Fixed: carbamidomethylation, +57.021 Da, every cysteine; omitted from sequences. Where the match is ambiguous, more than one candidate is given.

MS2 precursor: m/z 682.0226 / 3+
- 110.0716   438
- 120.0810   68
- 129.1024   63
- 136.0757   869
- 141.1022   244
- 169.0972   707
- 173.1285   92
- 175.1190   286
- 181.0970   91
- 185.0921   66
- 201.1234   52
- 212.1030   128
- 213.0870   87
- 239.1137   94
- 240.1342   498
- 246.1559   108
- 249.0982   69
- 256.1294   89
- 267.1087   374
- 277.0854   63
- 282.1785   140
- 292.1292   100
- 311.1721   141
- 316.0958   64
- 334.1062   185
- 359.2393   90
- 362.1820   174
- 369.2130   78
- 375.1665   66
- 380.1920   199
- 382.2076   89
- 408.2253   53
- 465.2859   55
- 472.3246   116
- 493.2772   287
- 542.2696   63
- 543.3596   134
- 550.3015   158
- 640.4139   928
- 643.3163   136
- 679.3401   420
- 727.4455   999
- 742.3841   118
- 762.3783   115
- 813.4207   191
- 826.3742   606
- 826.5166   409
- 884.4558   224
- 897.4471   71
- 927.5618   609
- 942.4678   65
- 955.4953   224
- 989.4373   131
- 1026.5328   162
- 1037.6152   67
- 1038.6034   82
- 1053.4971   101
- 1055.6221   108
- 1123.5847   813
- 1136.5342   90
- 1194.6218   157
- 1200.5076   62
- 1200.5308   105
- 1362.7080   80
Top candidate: HELLGEM[+15.9949]YQTVSPALIAR - confident
Share of listed intensity explained: 72% | Bond coverage: 16 of 17 | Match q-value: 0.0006 | Protein match: Cullin-associated NEDD8-dissociated protein 1 (LOC118274220, A0A2H1WDM1) | Protein positions: 369-386 | Taxon: Spodoptera frugiperda | Order not fixed by the main ion series: H1-E2
Marked peaks: {"175.1190": "y1", "246.1559": "y2", "359.2393": "y3", "472.3246": "y4", "543.3596": "y5", "640.4139": "y6", "727.4455": "y7", "826.5166": "y8", "927.5618": "y9", "1055.6221": "y10", "267.1087": "b2", "380.1920": "b3", "493.2772": "b4", "550.3015": "b5", "679.3401": "b6", "826.3742": "b7", "989.4373": "b8", "1037.6152": "y10-H2O", "1038.6034": "y10-NH3", "249.0982": "b2-H2O", "362.1820": "b3-H2O", "762.3783": "b7-CH4SO", "1053.4971": "b9-CH4SO", "1200.5308": "b10-H2O", "239.1137": "a2", "141.1022": "int(PA-CO)", "169.0972": "int(PA)", "173.1285": "int(TV-CO)", "185.0921": "int(SP)", "201.1234": "int(TV)", "256.1294": "int(SPA)", "277.0854": "int(EM[+15.9949])", "282.1785": "int(PAL)", "292.1292": "int(YQ)", "316.0958": "int(GEM[+15.9949]-H2O)", "334.1062": "int(GEM[+15.9949])", "369.2130": "int(SPAL)", "110.0716": "immonium H", "136.0757": "immonium Y"}

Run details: The study's record names Spodoptera frugiperda and Trichoplusia ni. Experimental condition: strain: Sf21; material: cells; extract: tryptic peptides, high pH reversed-phase prefractionated; method: MaxQuant Andromeda peak list, HCD FTMS. Protein digestion was performed with trypsin. Fragment m/z values are singly charged equivalents where a charge could be assigned, and as recorded otherwise.